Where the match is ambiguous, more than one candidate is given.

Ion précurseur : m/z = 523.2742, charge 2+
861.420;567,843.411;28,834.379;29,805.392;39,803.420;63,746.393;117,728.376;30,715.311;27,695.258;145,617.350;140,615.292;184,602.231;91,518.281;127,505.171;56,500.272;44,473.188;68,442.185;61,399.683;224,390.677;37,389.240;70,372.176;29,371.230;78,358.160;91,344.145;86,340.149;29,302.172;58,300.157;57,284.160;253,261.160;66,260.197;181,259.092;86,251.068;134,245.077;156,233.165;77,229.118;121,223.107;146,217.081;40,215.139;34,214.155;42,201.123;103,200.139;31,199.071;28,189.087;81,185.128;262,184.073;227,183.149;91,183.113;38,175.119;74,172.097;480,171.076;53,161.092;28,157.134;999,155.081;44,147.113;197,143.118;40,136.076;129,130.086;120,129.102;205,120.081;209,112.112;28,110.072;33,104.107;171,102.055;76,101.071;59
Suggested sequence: ALDEVEELK
Assignment confidence: 0.99
PTMs: none | Chemical formula: C45H76N10O18 | Mass error: -0.1 ppm | Bonds covered: 7 of 8 | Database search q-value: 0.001 | Protein: Photosystem I reaction center subunit IV (D9Q98_003953, A0A9D4TRA9) | Location: 90-98 | Neutral mass: 1044.534 Da
Matched peaks:
ion	m/z
imm(E)	102.055
y1-H2O	129.102
y1-NH3	130.086
y1	147.113
a2	157.134
b2	185.128
y2	260.197
b3	300.157
int. LDE-H2O	340.149
int. DEV	344.145
int. LDE	358.160
y3-H2O	371.230
int. EEL	372.176
y3	389.240
int. DEVE	473.188
y4-H2O	500.272
y4	518.281
y5	617.350
y6-H2O	728.376
y6	746.393
y7-H2O	843.411
y7	861.420

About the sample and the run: Sample: Chlorella vulgaris. Sample details: material: whole cells; treatment: spark discharge; extract: pellet; time: directly processed. Proteins were digested with trypsin. Instrument: Q Exactive (fragmentation by HCD).